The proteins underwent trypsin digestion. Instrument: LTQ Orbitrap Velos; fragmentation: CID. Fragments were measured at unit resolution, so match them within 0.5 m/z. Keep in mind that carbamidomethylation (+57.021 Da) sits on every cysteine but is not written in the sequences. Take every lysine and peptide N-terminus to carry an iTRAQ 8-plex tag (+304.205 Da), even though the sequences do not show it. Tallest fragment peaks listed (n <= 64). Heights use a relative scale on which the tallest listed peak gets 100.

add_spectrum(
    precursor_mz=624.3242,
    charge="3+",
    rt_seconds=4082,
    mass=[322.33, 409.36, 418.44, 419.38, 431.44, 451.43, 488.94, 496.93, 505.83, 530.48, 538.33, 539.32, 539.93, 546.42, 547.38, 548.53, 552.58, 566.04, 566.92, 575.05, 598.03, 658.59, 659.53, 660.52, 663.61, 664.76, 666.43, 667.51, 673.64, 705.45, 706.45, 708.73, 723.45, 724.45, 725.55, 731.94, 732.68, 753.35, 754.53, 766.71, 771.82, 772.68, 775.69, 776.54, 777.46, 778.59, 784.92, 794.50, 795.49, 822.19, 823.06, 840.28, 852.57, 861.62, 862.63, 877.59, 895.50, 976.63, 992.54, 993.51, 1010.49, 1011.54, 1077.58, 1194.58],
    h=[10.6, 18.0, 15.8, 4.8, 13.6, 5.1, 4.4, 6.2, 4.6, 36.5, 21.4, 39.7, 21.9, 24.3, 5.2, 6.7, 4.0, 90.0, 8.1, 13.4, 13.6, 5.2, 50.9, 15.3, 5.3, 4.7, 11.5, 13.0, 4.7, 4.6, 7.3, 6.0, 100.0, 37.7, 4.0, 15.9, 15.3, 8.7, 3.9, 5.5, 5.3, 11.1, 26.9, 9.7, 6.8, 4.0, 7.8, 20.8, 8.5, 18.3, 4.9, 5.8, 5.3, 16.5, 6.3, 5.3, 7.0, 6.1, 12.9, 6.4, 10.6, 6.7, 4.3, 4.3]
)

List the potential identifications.
LQIW[Oxidation]DTAGQESFR
Conf.: 0.90
Competing matches: n/a

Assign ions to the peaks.
322.33,y2
409.36,y3
538.33,y4
666.43,y5
723.45,y6
794.50,y7
895.50,y8
1010.49,y9
505.83,y9²⁺
663.61,y11²⁺
418.44,b1
546.42,b2
659.53,b3
861.62,b4
431.44,b4²⁺
976.63,b5
1077.58,b6
539.32,b6²⁺
575.05,b7²⁺
667.51,b9²⁺
731.94,b10²⁺
775.69,b11²⁺
705.45,y6-H2O
706.45,y6-NH3
992.54,y9-H2O
1194.58,y10-H2O
598.03,y10-H2O²⁺
530.48,b6-H2O²⁺
566.04,b7-H2O²⁺
658.59,b9-H2O²⁺
419.38,b1+i
547.38,b2+i
660.52,b3+i
724.45,y6+i
795.49,y7+i
862.63,b4+i
1011.54,y9+i

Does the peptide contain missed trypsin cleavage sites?
No, none.

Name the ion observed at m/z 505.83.
m/z 505.83 is identified as y9²⁺, representing the last 9 residues (DTAGQESFR), charge 2+.